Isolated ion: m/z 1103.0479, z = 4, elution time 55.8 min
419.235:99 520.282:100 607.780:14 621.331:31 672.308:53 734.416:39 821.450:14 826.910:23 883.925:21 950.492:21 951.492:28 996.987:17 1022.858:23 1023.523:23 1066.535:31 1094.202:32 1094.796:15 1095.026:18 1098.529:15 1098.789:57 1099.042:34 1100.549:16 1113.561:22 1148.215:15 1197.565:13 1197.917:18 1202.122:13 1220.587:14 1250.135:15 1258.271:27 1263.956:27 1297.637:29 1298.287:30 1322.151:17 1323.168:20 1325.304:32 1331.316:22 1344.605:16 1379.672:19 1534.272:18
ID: W[Dioxidation]THTLLDDTVEPVLNGSVDANGRPLFVESTYESLTTPFR, less likely, 35%
Neutral mass: 4408.162 Da
Annotation:
419.235 → y3
520.282 → y4
607.780 → b10++
621.331 → y5
672.308 → b11++
734.416 → y6
821.450 → y7
826.910 → b14++
883.925 → b15++
950.492 → y8
996.987 → b18-NH3++
1022.858 → y28+++
1098.529 → b20++
1098.789 → precursor-NH3++++
1099.042 → y19-NH3++
1113.561 → y9
1197.565 → y10-NH3
1250.135 → y22++
1322.151 → y24++

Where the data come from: The sample material stems from Mycobacterium phage Bxb1. The sample: material: purified phage particles; extract: SDS lysate, S-trap tryptic digest. Cleaved with trypsin. MS instrument: timsTOF Pro 2.